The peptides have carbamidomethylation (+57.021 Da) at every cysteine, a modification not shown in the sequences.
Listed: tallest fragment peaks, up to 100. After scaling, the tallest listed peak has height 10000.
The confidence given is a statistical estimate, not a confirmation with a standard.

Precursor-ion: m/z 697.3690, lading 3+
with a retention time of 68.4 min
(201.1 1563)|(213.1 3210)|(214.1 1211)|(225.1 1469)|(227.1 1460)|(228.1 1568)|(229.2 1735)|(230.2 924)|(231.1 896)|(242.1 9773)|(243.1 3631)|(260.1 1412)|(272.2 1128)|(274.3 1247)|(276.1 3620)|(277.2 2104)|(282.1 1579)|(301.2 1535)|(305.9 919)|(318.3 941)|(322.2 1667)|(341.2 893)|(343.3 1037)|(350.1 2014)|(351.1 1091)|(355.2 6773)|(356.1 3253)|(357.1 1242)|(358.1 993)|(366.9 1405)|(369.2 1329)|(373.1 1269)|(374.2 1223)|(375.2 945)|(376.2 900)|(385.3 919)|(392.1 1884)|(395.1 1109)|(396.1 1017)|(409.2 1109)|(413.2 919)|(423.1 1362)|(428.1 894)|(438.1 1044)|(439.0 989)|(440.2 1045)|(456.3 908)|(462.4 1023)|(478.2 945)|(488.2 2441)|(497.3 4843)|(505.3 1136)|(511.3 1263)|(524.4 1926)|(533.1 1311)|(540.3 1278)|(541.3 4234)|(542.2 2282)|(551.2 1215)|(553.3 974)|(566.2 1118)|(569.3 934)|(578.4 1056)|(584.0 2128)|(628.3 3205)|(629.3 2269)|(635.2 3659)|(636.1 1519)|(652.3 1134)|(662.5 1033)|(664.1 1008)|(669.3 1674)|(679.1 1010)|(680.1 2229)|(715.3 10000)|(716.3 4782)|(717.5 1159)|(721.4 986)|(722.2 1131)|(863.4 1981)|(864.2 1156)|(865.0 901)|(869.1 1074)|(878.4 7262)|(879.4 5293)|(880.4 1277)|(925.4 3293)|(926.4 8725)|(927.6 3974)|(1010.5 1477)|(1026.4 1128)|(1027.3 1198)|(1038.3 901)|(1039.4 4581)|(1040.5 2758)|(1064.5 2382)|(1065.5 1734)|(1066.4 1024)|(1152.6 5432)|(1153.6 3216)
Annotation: 260.1: y2, 373.1: y3, 541.3: y5, 628.3: y6, 715.3: y7, 878.4: y8, 1064.5: y9, 213.1: b2, 488.2: b4, 635.2: b5, 863.4: b7, 1026.4: b8, 242.1: y2-18, 355.2: y3-18, 636.1: b5+i, 716.3: y7+i, 864.2: b7+i, 1065.5: y9+i
Possible peptides:
- IVFQFPMYWYSSPALLK (99%)
PTMs: none
Precursor mass error: +5.0 ppm
Bonds covered: 11 of 16
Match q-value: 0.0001
Protein match: Uncharacterized NAD(P)H oxidoreductase YrkL (yrkL, P54439)

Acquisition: Species: Bacillus subtilis subsp. subtilis NCIB 3610 = ATCC 6051 = DSM 10. Sample conditions: strain: NCIB 3610; material: pellicle biofilm cells; time: 32 h. The peptides result from digestion with trypsin. The data were collected using HCD fragmentation. Fragment m/z values are accurate only to about 0.5.